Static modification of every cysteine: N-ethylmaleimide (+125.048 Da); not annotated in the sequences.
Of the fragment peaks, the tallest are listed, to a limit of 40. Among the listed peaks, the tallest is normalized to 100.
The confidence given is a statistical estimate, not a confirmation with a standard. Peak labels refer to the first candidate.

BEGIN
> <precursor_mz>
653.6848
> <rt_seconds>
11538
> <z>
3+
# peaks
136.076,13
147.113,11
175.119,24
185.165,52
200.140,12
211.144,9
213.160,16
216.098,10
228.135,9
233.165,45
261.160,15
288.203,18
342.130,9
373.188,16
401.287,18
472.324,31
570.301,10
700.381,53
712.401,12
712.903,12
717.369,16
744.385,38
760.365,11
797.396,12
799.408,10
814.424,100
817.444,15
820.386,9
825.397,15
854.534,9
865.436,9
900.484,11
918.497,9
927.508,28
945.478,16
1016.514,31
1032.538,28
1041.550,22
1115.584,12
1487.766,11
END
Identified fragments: 175.119 [y1], 185.165 [a2], 200.140 [internal NL-CO], 213.160 [b2], 216.098 [internal TN], 228.135 [internal NL], 288.203 [y2], 401.287 [y3], 472.324 [y4], 700.381 [y5], 797.396 [y6-NH3], 814.424 [y6], 817.444 [b7], 865.436 [y14-NH3++], 900.484 [b8-H2O], 918.497 [b8], 927.508 [y7], 1032.538 [b9], 1041.550 [y8]
Best candidate: VLDKVDFTNLNCALIR (very strong)
Modified residues: only the fixed ones
Theoretical neutral mass: 1958.0295 Da
Precursor error: +1.5 ppm
Explained intensity: 59%
Cleavages seen: 10 of 15
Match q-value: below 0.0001
Source protein: Protein mini spindles (msps, Q9VEZ3)
Location: 1726-1741
Protein's organism: Drosophila melanogaster
Measured neutral mass: 1958.033 Da
Residues whose order the peaks leave open: V1-L2, D3-F7

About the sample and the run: The analysed material came from Drosophila melanogaster. Sample conditions: strain: S2R+; material: cells; genotype: control knockdown (lacZ dsRNA). For digestion, trypsin was used. Mass spectrometer Q Exactive Plus, fragmentation HCD.